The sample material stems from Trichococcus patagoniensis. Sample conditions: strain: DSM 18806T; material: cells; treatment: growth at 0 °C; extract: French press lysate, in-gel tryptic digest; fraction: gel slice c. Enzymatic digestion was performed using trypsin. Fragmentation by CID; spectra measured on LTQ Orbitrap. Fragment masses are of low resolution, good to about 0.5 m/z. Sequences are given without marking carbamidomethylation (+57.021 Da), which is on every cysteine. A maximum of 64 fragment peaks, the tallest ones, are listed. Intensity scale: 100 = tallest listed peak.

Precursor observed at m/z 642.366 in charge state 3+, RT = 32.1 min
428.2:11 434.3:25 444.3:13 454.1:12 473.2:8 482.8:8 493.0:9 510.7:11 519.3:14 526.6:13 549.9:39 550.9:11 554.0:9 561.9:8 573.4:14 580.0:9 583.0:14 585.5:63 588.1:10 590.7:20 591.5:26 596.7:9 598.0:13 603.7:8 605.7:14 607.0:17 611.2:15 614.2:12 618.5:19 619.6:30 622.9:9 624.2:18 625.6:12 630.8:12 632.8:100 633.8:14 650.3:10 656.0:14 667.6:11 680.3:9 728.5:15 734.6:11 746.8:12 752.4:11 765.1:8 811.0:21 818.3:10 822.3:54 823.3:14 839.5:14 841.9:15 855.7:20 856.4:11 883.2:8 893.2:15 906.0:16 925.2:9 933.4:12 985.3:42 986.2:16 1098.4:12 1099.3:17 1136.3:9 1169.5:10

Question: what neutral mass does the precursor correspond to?
It comes to 1924.076 Da, via (m/z − 1.00728) × 3.

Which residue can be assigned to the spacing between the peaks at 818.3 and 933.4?
Here the gap is 115.1, a match for aspartate (D) with its residue mass of 115.0.

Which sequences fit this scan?
IEKVPIVNVDNISVTER [99%]

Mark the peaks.
680.3 -> b6 or y12^2; 728.5 -> y13^2; 818.3 -> y7; 841.9 -> y15^2; 933.4 -> y8

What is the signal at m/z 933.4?
Peak m/z 933.4 -> y8: the last 8 residues (DNISVTER), charge 1+.

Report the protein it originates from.
Glycosyl transferase family 1 (C8U37_10243, A0A2T5IQ76), residues 32 to 48.

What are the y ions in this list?
y7, y8, y13 and y15.